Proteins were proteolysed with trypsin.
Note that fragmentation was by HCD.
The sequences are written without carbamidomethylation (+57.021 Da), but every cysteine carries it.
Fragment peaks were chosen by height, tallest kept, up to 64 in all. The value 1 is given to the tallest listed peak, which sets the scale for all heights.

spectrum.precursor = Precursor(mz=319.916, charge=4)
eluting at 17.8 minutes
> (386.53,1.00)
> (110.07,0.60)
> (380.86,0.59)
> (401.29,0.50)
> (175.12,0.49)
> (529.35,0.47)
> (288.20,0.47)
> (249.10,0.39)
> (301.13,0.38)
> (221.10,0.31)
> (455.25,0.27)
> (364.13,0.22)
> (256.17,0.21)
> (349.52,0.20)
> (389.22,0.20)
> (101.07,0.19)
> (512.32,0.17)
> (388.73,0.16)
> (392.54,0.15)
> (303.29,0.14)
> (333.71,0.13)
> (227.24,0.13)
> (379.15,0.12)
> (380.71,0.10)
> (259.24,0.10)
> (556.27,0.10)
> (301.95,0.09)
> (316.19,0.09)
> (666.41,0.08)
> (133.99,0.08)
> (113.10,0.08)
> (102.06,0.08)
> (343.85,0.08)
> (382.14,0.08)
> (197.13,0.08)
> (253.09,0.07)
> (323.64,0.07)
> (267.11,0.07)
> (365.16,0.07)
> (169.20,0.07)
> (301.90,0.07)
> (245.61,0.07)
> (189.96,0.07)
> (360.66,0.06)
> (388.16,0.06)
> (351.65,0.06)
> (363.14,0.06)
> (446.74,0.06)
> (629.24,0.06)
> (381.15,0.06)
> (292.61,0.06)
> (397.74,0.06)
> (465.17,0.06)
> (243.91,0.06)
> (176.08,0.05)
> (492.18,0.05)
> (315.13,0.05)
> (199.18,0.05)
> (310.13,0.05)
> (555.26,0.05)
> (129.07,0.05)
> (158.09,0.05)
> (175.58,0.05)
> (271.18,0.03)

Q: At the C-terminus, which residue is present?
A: R = arginine.

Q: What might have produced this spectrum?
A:
- TEHDQHQLLR (99%)

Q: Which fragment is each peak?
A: 175.12 is y1, 288.20 is y2, 401.29 is y3, 529.35 is y4, 666.41 is y5, 333.71 is y5^2, 397.74 is y6^2, 455.25 is y7^2, 349.52 is y8^3, 392.54 is y9^3, 158.09 is y1-NH3, 271.18 is y2-NH3, 512.32 is y4-NH3, 389.22 is y6-NH3^2, 446.74 is y7-NH3^2, 175.58 is b3-H2O^2, 465.17 is b4-H2O, 364.13 is int. EHD-H2O, 381.15 is int. HDQ, 382.14 is int. EHD, 101.07 is immonium Q, 102.06 is immonium E, 110.07 is immonium H

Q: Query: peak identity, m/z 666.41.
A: The peak at m/z 666.41 belongs to y5, i.e. the last 5 residues (HQLLR), charge 1+.

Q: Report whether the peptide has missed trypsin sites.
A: Count: 0.

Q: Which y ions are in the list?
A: y1, y2, y3, y4, y5, y6, y7, y8 and y9.